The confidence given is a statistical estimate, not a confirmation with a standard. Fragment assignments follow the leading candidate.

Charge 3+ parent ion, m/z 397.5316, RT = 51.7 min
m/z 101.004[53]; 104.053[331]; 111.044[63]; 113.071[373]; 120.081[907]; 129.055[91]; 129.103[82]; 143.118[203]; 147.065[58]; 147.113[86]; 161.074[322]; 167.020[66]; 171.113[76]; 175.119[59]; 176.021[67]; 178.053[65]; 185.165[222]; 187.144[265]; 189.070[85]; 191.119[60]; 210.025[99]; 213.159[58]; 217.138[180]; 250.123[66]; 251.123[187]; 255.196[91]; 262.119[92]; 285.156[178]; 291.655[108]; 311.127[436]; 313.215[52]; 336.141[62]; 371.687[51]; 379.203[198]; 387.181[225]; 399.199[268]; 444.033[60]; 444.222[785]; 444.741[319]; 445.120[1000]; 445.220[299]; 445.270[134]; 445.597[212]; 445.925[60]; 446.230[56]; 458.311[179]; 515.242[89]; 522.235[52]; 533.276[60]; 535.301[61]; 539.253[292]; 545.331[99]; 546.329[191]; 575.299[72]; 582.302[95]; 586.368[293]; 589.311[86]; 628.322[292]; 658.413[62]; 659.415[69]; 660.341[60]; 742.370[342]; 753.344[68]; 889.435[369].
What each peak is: y1 +K (147.11); y2 +C (250.12); y3 +H (387.18); y4 +Q (515.24); y5 +I (628.32); y6 +N (742.37); y6^2 (371.69); y7 +F (889.44); y7^2 (445.22); y9^2 +GM (539.25); b2 +LG (171.11); y1-H2O (129.10); a2 (143.12); int(GMF) (336.14); Imm-M (104.05); Imm-F (120.08)
Best candidate: LGMFNIQHCK
Confidence: 0.99
PTMs: none
Chemical formula: C52H83N15O13S2
Mass error: -0.5 ppm
Explained intensity: 32%
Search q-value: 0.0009
Source protein: Alpha-1-antitrypsin (SERPINA1, P01009)
Location: 248-257
Neutral mass: 1189.573 Da

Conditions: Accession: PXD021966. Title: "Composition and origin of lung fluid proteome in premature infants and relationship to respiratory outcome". The sample material stems from Homo sapiens. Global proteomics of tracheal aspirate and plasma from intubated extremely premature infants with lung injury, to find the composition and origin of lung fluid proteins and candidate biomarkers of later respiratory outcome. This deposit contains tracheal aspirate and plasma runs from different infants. The sample: material: tracheal aspirate; clinical group: intubated premature infant with lung injury. Proteins were digested with trypsin. Fragmentation: HCD; instrument: Q Exactive.